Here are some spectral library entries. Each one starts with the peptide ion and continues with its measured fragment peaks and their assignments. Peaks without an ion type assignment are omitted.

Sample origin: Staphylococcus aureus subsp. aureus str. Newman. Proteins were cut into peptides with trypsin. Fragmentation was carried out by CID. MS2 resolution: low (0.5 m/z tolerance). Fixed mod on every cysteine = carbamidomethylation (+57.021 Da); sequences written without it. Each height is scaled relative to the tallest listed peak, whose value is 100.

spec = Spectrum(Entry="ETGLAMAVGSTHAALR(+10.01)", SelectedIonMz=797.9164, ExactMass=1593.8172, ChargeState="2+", ms2=[(454.28, 16, "b5-H2O"), (577.43, 12, "y5"), (585.35, 9, "b6-H2O"), (598.02, 9, "y12 2+"), (654.56, 7, "y13 2+"), (656.42, 22, "b7-H2O"), (657.56, 7, "b7-H2O 13C"), (678.58, 13, "y6"), (683.10, 18, "y14 2+"), (755.45, 13, "b8-H2O"), (765.56, 22, "y7"), (773.50, 12, "b8"), (789.11, 64, "p-H2O 2+"), (822.58, 100, "y8"), (823.59, 25, "y8 13C"), (921.65, 49, "y9"), (922.74, 13, "y9 13C"), (992.81, 41, "y10"), (993.75, 17, "y10 13C"), (1123.74, 24, "y11"), (1124.68, 15, "y11 13C"), (1194.80, 15, "y12"), (1195.84, 9, "y12 13C"), (1297.75, 17, "b14")])
Estimated probability: 99%

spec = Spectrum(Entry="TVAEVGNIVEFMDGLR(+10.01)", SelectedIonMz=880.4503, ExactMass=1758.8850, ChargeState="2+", ms2=[(355.25, 12, "y3"), (601.41, 13, "y5"), (654.34, 15, "b7-NH3"), (748.45, 49, "y6"), (749.50, 9, "y6 13C"), (766.48, 17, "b8-H2O"), (784.42, 31, "b8"), (859.54, 28, "y7-H2O"), (865.52, 9, "b9-H2O"), (976.58, 100, "y8"), (977.51, 11, "y8 13C"), (994.67, 10, "b10-H2O"), (1089.64, 12, "y9"), (1159.79, 15, "b11"), (1203.77, 16, "y10"), (1260.66, 78, "y11"), (1359.81, 14, "y12")])
Estimated probability: 99%